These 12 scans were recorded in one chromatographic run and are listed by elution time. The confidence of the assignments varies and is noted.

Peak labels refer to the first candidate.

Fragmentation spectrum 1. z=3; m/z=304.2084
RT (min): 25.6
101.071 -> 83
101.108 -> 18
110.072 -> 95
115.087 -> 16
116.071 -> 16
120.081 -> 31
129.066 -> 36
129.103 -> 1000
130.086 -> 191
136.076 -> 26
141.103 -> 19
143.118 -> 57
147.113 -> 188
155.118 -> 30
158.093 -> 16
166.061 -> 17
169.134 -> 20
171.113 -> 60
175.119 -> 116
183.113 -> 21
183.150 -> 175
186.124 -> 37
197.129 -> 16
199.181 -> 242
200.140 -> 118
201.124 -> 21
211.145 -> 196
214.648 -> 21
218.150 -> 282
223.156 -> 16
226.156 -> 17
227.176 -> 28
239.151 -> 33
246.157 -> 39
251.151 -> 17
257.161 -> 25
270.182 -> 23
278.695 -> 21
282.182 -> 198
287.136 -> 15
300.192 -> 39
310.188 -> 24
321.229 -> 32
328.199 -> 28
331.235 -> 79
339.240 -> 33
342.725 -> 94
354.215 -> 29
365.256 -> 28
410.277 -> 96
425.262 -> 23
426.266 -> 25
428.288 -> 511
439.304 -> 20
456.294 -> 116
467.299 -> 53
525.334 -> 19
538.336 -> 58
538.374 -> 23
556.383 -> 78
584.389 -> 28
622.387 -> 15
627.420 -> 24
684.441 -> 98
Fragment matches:
147.113: y1
218.150: y2
331.235: y3
428.288: y4
214.648: y4++
556.383: y5
278.695: y5++
627.420: y6
684.441: y7
342.725: y7++
227.176: b2
129.103: y1-H2O
130.086: y1-NH3
200.140: y2-H2O
201.124: y2-NH3
410.277: y4-H2O
270.182: y5-NH3++
282.182: b6-NH3++
199.181: a2
101.071: internal GA-CO
129.066: internal GA
143.118: internal LG-CO
171.113: internal LG
183.150: internal PL-CO
211.145: internal PL
226.156: internal KP
257.161: internal GAK
339.240: internal KPL
354.215: internal GAKP
101.108: imm K
Match: LLGAKPLAK - secure
Molecular formula: C43H79N11O10
Observed mass: 909.603 Da
Residues the ladder does not order: none

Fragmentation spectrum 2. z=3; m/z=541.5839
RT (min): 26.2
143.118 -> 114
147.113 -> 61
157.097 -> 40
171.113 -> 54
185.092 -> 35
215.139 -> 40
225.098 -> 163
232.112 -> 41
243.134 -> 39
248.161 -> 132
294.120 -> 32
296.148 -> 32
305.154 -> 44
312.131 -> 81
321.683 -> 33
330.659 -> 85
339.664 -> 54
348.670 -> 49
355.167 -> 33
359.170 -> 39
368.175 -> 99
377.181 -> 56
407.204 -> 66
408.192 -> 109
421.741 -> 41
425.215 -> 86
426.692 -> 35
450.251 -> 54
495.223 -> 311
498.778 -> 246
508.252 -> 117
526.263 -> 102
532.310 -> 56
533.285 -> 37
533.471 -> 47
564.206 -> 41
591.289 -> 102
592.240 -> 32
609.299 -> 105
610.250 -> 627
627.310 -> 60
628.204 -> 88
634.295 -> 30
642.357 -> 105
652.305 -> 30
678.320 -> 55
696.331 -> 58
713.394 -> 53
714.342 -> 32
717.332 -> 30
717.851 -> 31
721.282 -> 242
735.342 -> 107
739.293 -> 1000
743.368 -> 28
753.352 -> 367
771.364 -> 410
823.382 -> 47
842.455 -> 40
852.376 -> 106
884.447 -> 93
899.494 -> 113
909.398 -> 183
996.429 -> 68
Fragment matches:
147.113: y1
248.161: y2
408.192: y3
495.223: y4
610.250: y5
739.293: y6
852.376: y7
426.692: y7++
909.398: y8
996.429: y9
225.098: b2
312.131: b3
425.215: b4
526.263: b5
627.310: b6
714.342: b7
771.364: b8
884.447: b9
592.240: y5-H2O
721.282: y6-H2O
294.120: b3-H2O
407.204: b4-H2O
508.252: b5-H2O
609.299: b6-H2O
305.154: b6-H2O++
696.331: b7-H2O
348.670: b7-H2O++
753.352: b8-H2O
377.181: b8-H2O++
743.368: a8
143.118: internal GL-CO
171.113: internal GL
215.139: internal LT
243.134: internal LE
Match: SHSLTTSGLEDSC(cam)TK - secure
Molecular formula: C64H107N19O28S
Observed mass: 1621.730 Da
Residues the ladder does not order: S1-H2

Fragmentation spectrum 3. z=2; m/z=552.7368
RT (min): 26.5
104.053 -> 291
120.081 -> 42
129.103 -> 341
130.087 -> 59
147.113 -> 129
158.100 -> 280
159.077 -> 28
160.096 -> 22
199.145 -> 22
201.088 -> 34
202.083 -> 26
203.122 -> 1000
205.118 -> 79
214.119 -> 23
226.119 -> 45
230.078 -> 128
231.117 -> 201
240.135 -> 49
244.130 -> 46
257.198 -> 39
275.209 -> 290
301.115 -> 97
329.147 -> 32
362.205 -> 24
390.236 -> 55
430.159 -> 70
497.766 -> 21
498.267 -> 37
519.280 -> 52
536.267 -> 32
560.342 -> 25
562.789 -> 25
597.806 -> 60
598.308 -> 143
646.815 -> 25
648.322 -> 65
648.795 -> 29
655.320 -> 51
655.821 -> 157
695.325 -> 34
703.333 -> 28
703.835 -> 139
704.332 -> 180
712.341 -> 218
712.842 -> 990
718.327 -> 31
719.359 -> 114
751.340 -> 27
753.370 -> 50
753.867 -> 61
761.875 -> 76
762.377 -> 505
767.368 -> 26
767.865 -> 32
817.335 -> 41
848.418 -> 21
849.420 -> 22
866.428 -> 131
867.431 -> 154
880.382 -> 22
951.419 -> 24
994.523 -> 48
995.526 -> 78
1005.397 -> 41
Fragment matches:
817.335: y7
1005.397: y9
129.103: a2
104.053: imm M
Match: VGMDEDEGPR - uncertain
Observed mass: 1103.459 Da
Further peaks fit a co-eluting peptide: GPAEESSSWR [z=2] - b3 226.119, y6 751.340, y7 880.382, y8 951.419

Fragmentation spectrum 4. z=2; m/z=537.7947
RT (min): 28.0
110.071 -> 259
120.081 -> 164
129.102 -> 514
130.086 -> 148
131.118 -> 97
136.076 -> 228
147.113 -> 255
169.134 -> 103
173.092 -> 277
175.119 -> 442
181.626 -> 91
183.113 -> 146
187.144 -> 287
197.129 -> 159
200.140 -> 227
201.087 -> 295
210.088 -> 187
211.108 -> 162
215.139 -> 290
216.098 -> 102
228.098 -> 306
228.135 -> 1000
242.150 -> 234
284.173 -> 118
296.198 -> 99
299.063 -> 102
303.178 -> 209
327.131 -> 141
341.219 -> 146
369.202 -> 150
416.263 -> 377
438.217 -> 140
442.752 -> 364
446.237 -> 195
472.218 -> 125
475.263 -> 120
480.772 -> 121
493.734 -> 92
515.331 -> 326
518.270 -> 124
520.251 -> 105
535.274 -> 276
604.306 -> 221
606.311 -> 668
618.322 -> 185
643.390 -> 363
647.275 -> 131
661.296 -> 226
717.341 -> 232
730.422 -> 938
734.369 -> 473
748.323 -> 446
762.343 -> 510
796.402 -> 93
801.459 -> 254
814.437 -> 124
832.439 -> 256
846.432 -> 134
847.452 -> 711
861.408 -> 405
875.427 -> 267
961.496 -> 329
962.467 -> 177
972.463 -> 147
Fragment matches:
147.113: y1
535.274: y5
606.311: y6
734.369: y7
847.452: y8
961.496: y9
228.135: b2
341.219: b3
129.102: y1-H2O
130.086: y1-NH3
717.341: y7-NH3
211.108: b2-NH3
200.140: a2
Match: INIQAGETTK - secure
Molecular formula: C45H79N13O17
Observed mass: 1073.575 Da
Residues the ladder does not order: G6-T9

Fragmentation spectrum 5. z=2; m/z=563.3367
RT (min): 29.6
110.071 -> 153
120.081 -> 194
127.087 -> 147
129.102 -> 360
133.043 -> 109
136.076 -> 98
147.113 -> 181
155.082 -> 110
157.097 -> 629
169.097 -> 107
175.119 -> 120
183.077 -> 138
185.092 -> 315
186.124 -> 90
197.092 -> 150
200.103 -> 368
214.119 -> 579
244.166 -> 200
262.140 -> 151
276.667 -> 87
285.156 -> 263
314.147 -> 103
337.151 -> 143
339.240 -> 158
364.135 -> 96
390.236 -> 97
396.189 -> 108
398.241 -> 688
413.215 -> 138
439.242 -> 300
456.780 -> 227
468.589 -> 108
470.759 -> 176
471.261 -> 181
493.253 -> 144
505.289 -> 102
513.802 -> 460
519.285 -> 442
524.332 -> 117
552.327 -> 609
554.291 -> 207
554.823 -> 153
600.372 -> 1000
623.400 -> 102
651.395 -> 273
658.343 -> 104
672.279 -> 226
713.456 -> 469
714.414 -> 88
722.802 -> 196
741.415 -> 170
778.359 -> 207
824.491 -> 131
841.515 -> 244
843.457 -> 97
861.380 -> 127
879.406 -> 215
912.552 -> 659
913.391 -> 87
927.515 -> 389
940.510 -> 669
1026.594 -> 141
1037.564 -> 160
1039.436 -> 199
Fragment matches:
147.113: y1
262.140: y2
390.236: y3
600.372: y5
713.456: y6
841.515: y7
912.552: y8
456.780: y8++
1026.594: y9
513.802: y9++
214.119: b2
285.156: b3
413.215: b4
129.102: y1-H2O
824.491: y7-NH3
505.289: y9-NH3++
197.092: b2-NH3
396.189: b4-NH3
186.124: a2
554.823: precursor-NH3++
314.147: internal NAQ
339.240: internal PLK
Match: VNAQLPLKDK - secure
Molecular formula: C50H88N14O15
Observed mass: 1124.659 Da
Residues the ladder does not order: P6-L7
Further peaks fit a co-eluting peptide: SPPEAGTQLPK [z=2] - b2 185.092, y2 244.166, y7 714.414, y8 843.457, y9 940.510, y10 1037.564

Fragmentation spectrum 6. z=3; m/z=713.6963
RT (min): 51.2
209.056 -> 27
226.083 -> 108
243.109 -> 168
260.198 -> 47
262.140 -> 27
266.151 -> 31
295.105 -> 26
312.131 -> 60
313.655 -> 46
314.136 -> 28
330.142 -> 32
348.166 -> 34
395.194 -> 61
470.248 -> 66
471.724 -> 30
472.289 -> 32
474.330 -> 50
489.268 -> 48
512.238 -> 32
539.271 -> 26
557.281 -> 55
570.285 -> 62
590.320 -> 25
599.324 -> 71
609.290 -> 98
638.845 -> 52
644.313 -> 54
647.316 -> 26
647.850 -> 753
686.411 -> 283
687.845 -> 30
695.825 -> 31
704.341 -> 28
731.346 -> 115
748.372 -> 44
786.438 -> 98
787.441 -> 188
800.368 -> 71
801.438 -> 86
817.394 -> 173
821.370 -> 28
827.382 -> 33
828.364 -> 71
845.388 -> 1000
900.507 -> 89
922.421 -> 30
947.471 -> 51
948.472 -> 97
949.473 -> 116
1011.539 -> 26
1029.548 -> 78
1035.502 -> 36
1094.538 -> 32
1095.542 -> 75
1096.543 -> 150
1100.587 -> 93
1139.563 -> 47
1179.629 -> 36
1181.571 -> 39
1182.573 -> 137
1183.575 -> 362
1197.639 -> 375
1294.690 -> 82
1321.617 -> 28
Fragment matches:
260.198: y2
474.330: y4
686.411: y6
801.438: y7
900.507: y8
1029.548: y9
1100.587: y10
1197.639: y11
599.324: y11++
1294.690: y12
647.850: y12++
470.248: b5
557.281: b6
644.313: b7
731.346: b8
845.388: b9
471.724: b10++
1011.539: y9-H2O
1179.629: y11-H2O
590.320: y11-H2O++
638.845: y12-H2O++
539.271: b6-H2O
313.655: b7-H2O++
827.382: b9-H2O
828.364: b9-NH3
1321.617: b14-NH3
817.394: a9
243.109: internal GNA
266.151: internal PPA
314.136: internal PDT
395.194: internal PPAE
512.238: internal PAEVD
609.290: internal PPAEVD
Match: RGNAASSSNPPAEVDPDTILK - secure
Molecular formula: C89H147N27O34
Observed mass: 2138.067 Da
Residues the ladder does not order: R1-A5, P16-D17, T18-I19, L20-K21

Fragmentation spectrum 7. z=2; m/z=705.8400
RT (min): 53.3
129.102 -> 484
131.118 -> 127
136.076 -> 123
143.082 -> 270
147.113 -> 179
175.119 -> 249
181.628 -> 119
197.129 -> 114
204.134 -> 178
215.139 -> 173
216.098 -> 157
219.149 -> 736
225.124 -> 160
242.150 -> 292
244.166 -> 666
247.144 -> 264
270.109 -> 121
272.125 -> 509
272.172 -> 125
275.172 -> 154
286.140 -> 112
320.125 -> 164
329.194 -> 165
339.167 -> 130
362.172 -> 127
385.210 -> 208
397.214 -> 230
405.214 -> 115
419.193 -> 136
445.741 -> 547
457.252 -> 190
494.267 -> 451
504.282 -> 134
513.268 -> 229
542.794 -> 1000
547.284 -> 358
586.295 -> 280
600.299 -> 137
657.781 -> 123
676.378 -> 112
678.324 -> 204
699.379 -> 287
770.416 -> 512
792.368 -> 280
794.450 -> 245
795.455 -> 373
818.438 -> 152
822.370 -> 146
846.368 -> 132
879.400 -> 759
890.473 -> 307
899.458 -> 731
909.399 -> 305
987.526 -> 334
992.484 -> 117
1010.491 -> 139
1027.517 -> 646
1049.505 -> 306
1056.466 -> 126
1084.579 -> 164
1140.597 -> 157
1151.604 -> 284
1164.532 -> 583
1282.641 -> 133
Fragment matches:
147.113: y1
204.134: y2
275.172: y3
547.284: y6
678.324: y7
792.368: y8
879.400: y9
992.484: y10
1049.505: y11
1164.532: y12
247.144: b2
362.172: b3
419.193: b4
129.102: y1-H2O
219.149: a2
286.140: internal DGL
320.125: internal FDG
Match: VFDGLSNMGSQAGK - secure
Molecular formula: C59H95N17O21S
Observed mass: 1409.665 Da
Residues the ladder does not order: V1-F2, G9-Q11

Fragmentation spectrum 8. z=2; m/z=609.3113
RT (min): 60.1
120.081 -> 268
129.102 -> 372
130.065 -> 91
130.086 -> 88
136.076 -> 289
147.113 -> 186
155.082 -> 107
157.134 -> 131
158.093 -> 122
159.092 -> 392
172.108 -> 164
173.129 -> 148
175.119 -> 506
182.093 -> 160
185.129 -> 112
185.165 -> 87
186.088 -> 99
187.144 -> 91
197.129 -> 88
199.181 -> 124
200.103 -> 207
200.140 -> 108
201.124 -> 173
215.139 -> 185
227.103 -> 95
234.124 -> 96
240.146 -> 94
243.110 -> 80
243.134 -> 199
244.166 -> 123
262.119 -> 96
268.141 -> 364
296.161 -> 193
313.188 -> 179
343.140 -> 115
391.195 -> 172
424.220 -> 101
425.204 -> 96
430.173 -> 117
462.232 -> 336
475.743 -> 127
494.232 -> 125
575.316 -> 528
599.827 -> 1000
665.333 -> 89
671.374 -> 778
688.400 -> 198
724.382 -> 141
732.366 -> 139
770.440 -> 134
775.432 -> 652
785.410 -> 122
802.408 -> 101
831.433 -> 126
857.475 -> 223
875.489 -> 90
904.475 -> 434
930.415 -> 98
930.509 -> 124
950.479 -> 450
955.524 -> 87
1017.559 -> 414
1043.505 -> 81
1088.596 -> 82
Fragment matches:
175.119: y1
724.382: y6
950.479: y8
475.743: y8++
268.141: b2
494.232: b4
930.415: b8
1043.505: b9
158.093: y1-NH3
240.146: a2
120.081: imm F
Match: (pyro)-QRPEMGTFLR - probable
Molecular formula: C53H84N16O15S
Observed mass: 1216.608 Da
Residues the ladder does not order: Q1-R2, P3-E4, M5-F8

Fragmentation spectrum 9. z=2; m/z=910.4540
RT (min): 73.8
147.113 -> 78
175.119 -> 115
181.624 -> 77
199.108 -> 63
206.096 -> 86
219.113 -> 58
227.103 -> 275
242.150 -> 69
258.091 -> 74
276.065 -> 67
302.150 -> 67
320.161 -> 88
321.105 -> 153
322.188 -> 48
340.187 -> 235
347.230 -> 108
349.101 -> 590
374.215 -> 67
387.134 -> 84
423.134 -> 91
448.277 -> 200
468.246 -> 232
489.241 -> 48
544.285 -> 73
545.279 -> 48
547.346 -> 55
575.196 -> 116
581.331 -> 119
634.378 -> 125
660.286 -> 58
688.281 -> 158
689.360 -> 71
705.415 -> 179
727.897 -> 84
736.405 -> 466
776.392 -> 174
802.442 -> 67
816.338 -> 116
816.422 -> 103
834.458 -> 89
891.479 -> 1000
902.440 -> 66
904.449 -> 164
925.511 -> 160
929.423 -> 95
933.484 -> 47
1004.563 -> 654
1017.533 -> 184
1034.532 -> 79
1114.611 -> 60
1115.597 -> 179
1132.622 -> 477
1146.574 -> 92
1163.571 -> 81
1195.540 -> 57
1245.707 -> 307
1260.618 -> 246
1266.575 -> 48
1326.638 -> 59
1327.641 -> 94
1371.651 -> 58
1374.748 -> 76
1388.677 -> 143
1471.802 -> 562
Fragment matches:
147.113: y1
347.230: y3
448.277: y4
547.346: y5
634.378: y6
705.415: y7
834.458: y8
891.479: y9
1004.563: y10
1132.622: y11
1245.707: y12
1374.748: y13
1471.802: y14
736.405: y14++
816.422: y15++
349.101: b3
575.196: b5
688.281: b6
816.338: b7
929.423: b8
1114.611: y11-H2O
1115.597: y11-NH3
727.897: y14-NH3++
321.105: a3
660.286: a6
199.108: internal PE-CO
227.103: internal PE
242.150: internal LQ
258.091: internal C(cam)P
340.187: internal PEL
387.134: internal C(cam)PE
468.246: internal PELQ
581.331: internal PELQI
Match: MGC(cam)PELQIGEASVTSLK - secure
Molecular formula: C76H130N20O27S2
Observed mass: 1818.893 Da
Residues the ladder does not order: M1-G2, S15-L16

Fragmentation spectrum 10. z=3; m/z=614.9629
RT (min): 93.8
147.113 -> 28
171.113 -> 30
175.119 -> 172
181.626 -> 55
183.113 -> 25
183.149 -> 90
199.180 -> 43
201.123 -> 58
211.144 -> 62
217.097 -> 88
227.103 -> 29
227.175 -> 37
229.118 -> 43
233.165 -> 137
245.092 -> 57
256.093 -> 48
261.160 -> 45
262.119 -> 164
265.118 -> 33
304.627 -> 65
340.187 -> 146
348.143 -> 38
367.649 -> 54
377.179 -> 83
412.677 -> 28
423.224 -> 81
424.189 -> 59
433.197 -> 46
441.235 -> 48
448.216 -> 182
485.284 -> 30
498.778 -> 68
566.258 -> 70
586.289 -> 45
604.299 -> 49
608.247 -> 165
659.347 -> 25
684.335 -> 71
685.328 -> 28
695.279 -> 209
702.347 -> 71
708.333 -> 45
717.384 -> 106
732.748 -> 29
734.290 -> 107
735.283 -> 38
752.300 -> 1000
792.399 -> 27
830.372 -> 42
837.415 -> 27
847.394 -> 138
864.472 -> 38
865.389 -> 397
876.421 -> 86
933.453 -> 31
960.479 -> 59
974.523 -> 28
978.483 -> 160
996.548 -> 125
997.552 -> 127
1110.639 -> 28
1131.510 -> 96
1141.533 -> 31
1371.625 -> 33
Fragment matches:
175.119: y1
377.179: y3
448.216: y4
608.247: y5
304.627: y5++
695.279: y6
348.143: y6++
752.300: y7
865.389: y8
433.197: y8++
1141.533: y10
1371.625: y12
262.119: b2
702.347: b6
734.290: y7-H2O
367.649: y7-H2O++
424.189: y8-H2O++
245.092: b2-NH3
684.335: b6-H2O
847.394: b7-H2O
960.479: b8-H2O
171.113: internal LG
183.149: internal PI-CO
199.180: internal LL-CO
211.144: internal PI
227.175: internal LL
265.118: internal TY
340.187: internal PIE
441.235: internal PIET
604.299: internal PIETY
717.384: internal PIETYL
Match: FNPIETYLLGSC(cam)ASDR - secure
Molecular formula: C80H123N21O27S
Observed mass: 1841.867 Da
Residues the ladder does not order: F1-N2, P3-I4, E5-T6, Y7-L8, S14-D15

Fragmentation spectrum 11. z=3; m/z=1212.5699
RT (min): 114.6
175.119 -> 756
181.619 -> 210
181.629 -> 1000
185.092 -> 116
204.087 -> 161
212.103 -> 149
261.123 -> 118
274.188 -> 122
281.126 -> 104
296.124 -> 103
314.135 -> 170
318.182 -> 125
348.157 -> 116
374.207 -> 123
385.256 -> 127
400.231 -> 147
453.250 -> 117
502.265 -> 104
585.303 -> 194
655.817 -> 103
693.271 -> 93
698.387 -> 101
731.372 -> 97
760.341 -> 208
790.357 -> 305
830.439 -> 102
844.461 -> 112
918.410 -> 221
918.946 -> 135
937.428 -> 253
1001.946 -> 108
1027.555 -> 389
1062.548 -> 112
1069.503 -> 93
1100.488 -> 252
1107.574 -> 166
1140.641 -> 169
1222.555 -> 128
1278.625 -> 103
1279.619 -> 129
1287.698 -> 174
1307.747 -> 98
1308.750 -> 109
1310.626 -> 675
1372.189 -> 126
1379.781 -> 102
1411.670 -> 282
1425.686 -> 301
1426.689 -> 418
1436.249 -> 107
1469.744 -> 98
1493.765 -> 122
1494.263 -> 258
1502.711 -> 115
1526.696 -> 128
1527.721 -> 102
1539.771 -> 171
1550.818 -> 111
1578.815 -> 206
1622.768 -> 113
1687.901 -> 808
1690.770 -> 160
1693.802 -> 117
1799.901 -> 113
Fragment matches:
175.119: y1
274.188: y2
937.428: y7
1100.488: y8
1310.626: y10
655.817: y10++
1411.670: y11
1526.696: y12
1001.946: y16++
1690.770: y27++
790.357: b7
918.410: b8
1502.711: b13-H2O
296.124: internal PSE-H2O
314.135: internal PSE
374.207: internal PYI
502.265: internal QPYI
693.271: internal PSEYDT
760.341: internal PNSFWQ
Match: ASPNSFWQPYIQTLPSEYDTPLYFEEEEVR - probable
Molecular formula: C168H235N37O54
Observed mass: 3634.688 Da
Residues the ladder does not order: A1-P3, N4-W7, P9-L14, P15-Y18, P21-L22, F24-E28
Further peaks fit a co-eluting peptide: LGFYGLDESDLDKVFHLPTTTFIGGQESALPLR [z=3] - b3 318.182, y3 385.256, y10 1027.555, y11 1140.641, y12 1287.698, y16 1687.901

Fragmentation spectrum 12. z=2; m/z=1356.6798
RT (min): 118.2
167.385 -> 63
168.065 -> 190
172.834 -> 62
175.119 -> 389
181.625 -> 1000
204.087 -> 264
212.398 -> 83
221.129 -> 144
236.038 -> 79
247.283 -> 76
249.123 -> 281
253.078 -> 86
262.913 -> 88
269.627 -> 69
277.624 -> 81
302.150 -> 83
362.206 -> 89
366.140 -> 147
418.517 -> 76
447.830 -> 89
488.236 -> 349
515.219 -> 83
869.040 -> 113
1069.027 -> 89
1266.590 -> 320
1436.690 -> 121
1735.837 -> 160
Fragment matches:
488.236: y4
1266.590: y10
1436.690: y12
1735.837: y15
249.123: b2
362.206: b3
221.129: a2
302.150: internal PGF
Match: TFLSQPGFVGLEGLPYFLEEPEDK - probable
Molecular formula: C128H186N26O39
Observed mass: 2711.345 Da
Residues the ladder does not order: T1-F2, S4-V9, G10-E12, G13-L14, P15-E20, P21-K24

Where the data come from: Source organism: Cricetulus griseus. The sample: strain: CHO-K1GS (non-antibody producing); material: cell pellet; medium: CD FortiCHO with 4 mM L-glutamine; treatment: cycloheximide before harvest; dose: 100 µg/ml for 5 min; time: 96 h (exponential phase). Proteins were digested with trypsin. Which instrument and fragmentation? Orbitrap Eclipse and HCD.